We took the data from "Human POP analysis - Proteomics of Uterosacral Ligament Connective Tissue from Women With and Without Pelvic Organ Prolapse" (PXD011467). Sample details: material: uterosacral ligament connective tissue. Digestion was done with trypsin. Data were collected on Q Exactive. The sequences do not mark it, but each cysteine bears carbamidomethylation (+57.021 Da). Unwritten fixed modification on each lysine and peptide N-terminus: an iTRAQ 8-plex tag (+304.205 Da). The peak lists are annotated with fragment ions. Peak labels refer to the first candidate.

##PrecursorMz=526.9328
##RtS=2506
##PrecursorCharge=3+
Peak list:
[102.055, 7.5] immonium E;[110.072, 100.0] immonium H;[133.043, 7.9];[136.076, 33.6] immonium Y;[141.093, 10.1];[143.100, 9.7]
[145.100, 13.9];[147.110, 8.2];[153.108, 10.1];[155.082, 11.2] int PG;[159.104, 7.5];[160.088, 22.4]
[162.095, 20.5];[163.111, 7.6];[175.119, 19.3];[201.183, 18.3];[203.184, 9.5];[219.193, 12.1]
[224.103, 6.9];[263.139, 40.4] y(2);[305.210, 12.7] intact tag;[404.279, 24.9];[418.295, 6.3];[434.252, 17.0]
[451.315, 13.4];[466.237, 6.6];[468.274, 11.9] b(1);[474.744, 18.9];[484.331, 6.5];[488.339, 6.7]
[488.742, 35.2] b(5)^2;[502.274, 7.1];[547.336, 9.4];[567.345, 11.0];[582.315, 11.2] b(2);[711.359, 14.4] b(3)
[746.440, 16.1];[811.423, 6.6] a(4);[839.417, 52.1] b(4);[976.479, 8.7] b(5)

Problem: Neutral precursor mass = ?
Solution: 1577.777 Da, i.e. (m/z − 1.00728) × 3.

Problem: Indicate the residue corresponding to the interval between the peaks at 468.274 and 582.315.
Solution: The observed gap, 114.041, agrees with the residue mass of asparagine (N), 114.043.

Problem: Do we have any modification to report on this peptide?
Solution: Negative.

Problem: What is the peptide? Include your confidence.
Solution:
  YNEQHVPGSPF (99%)

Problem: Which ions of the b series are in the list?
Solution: b1, b2, b3, b4 and b5.